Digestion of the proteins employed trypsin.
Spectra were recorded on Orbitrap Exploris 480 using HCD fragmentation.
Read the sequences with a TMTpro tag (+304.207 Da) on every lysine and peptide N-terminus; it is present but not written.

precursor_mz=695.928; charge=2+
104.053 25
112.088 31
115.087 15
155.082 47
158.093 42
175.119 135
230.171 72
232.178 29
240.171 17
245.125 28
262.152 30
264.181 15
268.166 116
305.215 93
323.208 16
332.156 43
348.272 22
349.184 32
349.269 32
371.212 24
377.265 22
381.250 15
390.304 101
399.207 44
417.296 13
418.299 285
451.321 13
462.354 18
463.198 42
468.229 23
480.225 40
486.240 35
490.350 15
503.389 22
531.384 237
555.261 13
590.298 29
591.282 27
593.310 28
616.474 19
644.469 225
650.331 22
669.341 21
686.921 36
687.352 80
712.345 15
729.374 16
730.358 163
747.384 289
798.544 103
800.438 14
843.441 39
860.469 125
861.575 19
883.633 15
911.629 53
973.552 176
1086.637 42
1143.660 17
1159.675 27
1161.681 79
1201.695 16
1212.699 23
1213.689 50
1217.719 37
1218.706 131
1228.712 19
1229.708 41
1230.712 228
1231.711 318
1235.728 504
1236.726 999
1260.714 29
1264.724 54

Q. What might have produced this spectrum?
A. LILPGLMSSR - 99%

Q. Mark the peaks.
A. 104.053: imm M; 112.088: imm R-NH3; 158.093: y1-NH3; 175.119: y1; 245.125: y2-NH3; 262.152: y2; 268.166: LPG internal; 305.215: whole tag; 332.156: y3-NH3; 349.184: y3; 381.250: ILPG internal; 390.304: a1; 399.207: PGLM internal; 418.299: b1; 463.198: y4-NH3; 480.225: y4; 486.240: PGLMS internal; 503.389: a2; 531.384: b2; 593.310: y5; 616.474: a3; 644.469: b3; 650.331: y6; 686.921: p-H2O(2+); 729.374: y7-H2O; 730.358: y7-NH3; 747.384: y7; 798.544: b5; 843.441: y8-NH3; 860.469: y8; 883.633: a6; 911.629: b6; 973.552: y9

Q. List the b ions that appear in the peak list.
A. b1, b2, b3, b5 and b6.

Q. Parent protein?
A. Methanethiol oxidase (Selenbp2, A0A0R4J135), residues 94 to 103.

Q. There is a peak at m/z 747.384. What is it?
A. Peak m/z 747.384 -> y7: the last 7 residues (PGLMSSR), charge 1+.